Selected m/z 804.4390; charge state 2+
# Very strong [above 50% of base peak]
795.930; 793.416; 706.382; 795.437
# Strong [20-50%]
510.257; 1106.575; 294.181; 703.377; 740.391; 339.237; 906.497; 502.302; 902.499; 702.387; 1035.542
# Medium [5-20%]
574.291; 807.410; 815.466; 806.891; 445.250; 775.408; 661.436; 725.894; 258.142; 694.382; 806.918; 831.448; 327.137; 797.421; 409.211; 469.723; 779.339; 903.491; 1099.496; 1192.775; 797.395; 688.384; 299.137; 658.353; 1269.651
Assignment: KPIYAELSPVTDFK 0.99
Mods: none | Explained intensity: 71% | Residues whose order the peaks leave open: P2-I3, P9-V10, F13-K14
Annotation: y2 = 294.18; y3 = 409.21; y4 = 510.26; y6 = 706.38; y7 = 793.42; y8 = 906.50; y9 = 1035.54; y10 = 1106.58; y11 = 1269.65; y13++ = 740.39; b3 = 339.24; b4 = 502.30; b6 = 702.39; b7 = 815.47; b8 = 902.50; y7-H2O = 775.41; parent-H2O++ = 795.44; parent-NH3++ = 795.93; PIYAE internal = 574.29

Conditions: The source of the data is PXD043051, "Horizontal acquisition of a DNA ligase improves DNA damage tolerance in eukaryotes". Organism of origin: Adineta vaga. Conditions of this sample: material: whole animal soluble protein extract. Digested with trypsin. The mass spectrometer used for acquisition was timsTOF Pro.